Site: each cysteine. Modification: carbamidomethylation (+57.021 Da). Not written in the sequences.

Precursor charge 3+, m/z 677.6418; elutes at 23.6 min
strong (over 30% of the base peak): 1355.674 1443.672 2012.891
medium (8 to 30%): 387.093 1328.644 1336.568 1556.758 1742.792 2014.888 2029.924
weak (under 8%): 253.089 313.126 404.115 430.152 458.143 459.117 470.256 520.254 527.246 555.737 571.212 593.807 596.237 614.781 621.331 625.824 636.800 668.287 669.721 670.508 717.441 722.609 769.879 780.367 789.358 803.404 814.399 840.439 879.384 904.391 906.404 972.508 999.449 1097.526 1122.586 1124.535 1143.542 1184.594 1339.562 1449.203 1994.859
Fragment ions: [(972.508, "y8"), (1184.594, "y10"), (1328.644, "y12"), (1443.672, "y13"), (1556.758, "y14"), (814.399, "y15^2"), (769.879, "y14-18^2"), (387.093, "b3-17"), (571.212, "b5-17")]
Match: QCDALDGSPDGLIEDNRR 0.90
Mods: only the fixed ones
Precursor error: -4.3 ppm
Explained intensity: 32%
Bonds covered: 6 of 17
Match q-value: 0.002
Source protein: Carboxylic ester hydrolase (PDIGIT_LOCUS4806, A0A9W4XHF3)
Location: 258-275
Neutral mass: 2029.904 Da
Residues the ladder does not order: Q1-D3, G7-S8, P9-D10, G11-R18

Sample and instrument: Sample organism: Periconia digitata. Sample details: strain: Y3 (CNCM I-4278); material: mycelium. Protease for the digest: trypsin. Mass spectrometer used: timsTOF Pro.